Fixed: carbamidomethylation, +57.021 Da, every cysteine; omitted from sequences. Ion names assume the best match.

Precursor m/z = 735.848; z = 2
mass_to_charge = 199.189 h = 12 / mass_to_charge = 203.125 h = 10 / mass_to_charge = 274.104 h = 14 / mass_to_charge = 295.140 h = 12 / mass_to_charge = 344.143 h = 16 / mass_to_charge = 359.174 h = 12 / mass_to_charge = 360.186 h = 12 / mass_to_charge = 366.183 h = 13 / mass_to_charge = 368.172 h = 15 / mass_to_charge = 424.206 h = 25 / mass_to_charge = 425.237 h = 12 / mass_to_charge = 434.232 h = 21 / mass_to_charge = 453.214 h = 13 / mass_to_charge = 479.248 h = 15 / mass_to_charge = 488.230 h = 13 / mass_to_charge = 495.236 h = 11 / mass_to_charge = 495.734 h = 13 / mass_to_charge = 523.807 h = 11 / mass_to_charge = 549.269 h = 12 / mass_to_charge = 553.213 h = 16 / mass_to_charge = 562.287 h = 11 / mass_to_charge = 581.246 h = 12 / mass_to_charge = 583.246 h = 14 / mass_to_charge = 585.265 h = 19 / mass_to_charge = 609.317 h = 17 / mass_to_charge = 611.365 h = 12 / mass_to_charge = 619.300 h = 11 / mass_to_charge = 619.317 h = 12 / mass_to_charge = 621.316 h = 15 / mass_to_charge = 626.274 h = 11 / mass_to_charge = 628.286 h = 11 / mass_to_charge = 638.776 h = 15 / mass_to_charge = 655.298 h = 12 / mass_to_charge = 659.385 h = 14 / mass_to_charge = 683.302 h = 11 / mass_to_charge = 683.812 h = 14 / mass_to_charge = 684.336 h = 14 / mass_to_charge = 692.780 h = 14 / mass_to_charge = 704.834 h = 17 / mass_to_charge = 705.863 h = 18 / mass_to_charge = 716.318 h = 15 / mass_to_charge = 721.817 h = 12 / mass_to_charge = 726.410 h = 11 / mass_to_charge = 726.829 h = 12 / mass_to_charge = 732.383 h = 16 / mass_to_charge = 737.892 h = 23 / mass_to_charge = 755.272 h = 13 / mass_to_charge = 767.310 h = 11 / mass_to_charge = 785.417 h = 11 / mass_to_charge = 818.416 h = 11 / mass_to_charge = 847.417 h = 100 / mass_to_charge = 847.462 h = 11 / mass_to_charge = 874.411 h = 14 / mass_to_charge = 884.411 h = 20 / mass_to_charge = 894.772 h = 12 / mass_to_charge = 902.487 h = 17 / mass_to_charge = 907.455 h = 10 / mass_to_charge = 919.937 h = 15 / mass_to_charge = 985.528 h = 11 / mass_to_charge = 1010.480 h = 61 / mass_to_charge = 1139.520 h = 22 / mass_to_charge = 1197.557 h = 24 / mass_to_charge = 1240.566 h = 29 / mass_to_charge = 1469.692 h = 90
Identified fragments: 434.232 (y4); 562.287 (y5); 619.300 (y6); 847.417 (y8); 424.206 (y8^2+); 1010.480 (y9); 1139.520 (y10); 1240.566 (y11); 716.318 (y7-H2O); 203.125 (a2); 726.829 (prec-H2O^2+)
ID: MVTEYLN(deam)GQESAK 95%
Intensity explained: 28%
Bonds covered: 7 of 12
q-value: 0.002
Neutral mass: 1469.681 Da

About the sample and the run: Proteolysis was carried out with trypsin. MS instrument: timsTOF Pro.